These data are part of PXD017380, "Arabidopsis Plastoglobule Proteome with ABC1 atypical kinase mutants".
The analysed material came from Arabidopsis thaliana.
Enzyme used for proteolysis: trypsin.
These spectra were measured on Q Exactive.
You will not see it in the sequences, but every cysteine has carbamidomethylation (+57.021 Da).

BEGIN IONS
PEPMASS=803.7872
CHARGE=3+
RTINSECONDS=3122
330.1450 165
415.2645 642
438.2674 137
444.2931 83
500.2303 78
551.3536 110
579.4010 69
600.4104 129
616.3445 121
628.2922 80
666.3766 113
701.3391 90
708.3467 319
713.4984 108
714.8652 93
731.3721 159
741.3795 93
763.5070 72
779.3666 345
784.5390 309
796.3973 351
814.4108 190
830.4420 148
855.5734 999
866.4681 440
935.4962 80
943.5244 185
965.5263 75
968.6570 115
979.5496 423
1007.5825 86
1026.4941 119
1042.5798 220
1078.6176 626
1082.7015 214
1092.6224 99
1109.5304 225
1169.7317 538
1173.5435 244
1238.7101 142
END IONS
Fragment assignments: y5+ (600.4104); y6+ +L (713.4984); y7+ +A (784.5390); y8+ +A (855.5734); y9+ +I (968.6570); y10+ +N (1082.7015); y11+ +S (1169.7317); b3+ +NSQ (330.1450); b8+ (814.4108); b10+ +PD (1026.4941); b8-H2O+ (796.3973); b11-H2O+ (1109.5304)
Matches:
- NSQLGNSIPDTISNIAALLQVLK, probability 0.90
Modified residues: none
Intensity explained: 39%
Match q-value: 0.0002
Observed mass: 2408.340 Da
Stretches of unproven order: N1-Q3, L4-I8, P9-D10, T11-I12, L19-K23